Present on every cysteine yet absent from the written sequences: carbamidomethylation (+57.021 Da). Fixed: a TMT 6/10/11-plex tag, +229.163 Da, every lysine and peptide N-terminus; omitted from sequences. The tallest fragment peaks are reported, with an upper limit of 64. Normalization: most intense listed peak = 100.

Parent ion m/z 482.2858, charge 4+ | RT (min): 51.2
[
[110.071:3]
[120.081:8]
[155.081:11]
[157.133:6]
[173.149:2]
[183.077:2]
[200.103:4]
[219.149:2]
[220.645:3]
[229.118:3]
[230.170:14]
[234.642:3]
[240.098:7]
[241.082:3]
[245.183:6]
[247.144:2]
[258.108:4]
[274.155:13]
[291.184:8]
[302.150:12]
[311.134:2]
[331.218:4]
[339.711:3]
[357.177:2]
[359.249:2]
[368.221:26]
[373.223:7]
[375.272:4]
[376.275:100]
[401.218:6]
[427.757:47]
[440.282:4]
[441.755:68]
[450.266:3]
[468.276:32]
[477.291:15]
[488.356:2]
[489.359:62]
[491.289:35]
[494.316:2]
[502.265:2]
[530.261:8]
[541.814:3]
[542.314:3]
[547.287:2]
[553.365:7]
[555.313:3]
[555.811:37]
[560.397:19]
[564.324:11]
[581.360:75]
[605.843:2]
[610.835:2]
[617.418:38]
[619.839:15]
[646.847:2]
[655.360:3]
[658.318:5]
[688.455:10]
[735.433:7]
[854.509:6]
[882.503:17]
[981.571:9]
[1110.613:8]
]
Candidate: THLPGFVEQAGALK, 99%
Intensity explained: 84%
Bond coverage: 13 of 13
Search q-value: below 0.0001
From protein: Peroxiredoxin-5, mitochondrial (Prdx5, P99029)
Protein's organism: Mus musculus
Measured neutral mass: 1925.114 Da
Order not shown by the fragments: none
Fragment matches: y1 376.28, b3 581.36, b6^2+ 441.76, y2 489.36, y4 617.42, b8^2+ 555.81, b7^2+ 491.29, b2 468.28, b5^2+ 368.22, y3 560.40, b6 882.50, b9^2+ 619.84, intact tag 230.17, internal PGF 302.15, internal PG 155.08, y5 688.46, b7 981.57, imm F 120.08, internal PGFVE 530.26, b8 1110.61, b3^2+ 291.18, b5 735.43, internal EQ-H2O 240.10, a3 553.37, y2^2+ 245.18, internal PGFV 401.22, a6 854.51, internal PGFVEQ 658.32, internal QA 200.10, a2 440.28, b1 331.22, internal EQ 258.11, internal VE 229.12, b4^2+ 339.71, imm H 110.07, b2^2+ 234.64, b10^2+ 655.36, b2-H2O 450.27, b9-H2O^2+ 610.84, internal FV 247.14, internal VEQ 357.18, y1-NH3 359.25, internal FV-CO 219.15, b10-NH3^2+ 646.85

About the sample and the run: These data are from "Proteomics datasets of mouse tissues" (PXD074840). Sample origin: Mus musculus. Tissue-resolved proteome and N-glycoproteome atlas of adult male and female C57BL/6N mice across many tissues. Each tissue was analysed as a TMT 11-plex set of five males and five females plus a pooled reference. Experimental condition: strain: C57BL/6N; sex: male and female mixed in TMT set. Proteins were proteolysed with trypsin. The instrument in this experiment was Orbitrap Exploris 240; ions were fragmented by HCD.